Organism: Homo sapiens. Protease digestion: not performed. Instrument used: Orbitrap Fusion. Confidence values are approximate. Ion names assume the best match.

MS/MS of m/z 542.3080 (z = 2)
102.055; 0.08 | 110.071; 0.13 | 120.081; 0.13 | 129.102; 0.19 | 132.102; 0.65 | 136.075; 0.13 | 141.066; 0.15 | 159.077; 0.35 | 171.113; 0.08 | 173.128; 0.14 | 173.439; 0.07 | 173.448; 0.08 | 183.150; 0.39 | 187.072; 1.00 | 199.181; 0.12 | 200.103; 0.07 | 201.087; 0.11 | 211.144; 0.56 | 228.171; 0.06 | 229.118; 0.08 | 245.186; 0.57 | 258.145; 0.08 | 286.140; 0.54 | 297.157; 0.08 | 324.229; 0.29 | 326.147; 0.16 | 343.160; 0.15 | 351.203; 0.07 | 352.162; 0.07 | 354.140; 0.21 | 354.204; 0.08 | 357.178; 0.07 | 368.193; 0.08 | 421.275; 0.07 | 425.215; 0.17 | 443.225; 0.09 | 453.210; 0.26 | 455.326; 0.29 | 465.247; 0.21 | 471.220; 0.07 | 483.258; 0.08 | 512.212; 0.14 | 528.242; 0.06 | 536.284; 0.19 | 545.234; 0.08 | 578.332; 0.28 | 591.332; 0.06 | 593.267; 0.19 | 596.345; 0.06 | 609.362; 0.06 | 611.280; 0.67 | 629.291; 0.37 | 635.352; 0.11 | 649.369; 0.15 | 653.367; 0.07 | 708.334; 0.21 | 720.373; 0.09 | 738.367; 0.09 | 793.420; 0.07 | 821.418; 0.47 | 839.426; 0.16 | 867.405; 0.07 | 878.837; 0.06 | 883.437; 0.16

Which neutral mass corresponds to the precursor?
The expression (m/z − 1.00728) × 2 evaluates to 1082.601 Da.

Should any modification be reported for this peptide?
None.

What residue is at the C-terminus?
It is leucine or isoleucine (L/I).

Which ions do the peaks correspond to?
132.102 y1 +I, 245.186 y2 +L, 455.326 y4 +PL, 187.072 b2 +GE, 286.140 b3 +V, 357.178 b4 +A, 471.220 b6 +GG, 528.242 b7 +G, 629.291 b8 +T, 839.426 b10 +PL, 453.210 b6-H2O, 611.280 b8-H2O, 708.334 b9-H2O, 821.418 b10-H2O, 159.077 a2, 258.145 a3, 443.225 a6, 171.113 int. VA, 183.150 int. PL-CO, 211.144 int. PL, 229.118 int. EV, 324.229 int. PLL, 102.055 imm E

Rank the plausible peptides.
  GEVAGGGTPLLI (prob. 99%)

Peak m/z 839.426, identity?
You are looking at b10 at m/z 839.426, which corresponds to the first 10 residues (GEVAGGGTPL), charge 1+.

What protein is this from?
Protein fem-1 homolog A (FEM1A, Q9BSK4), residues 36 to 47.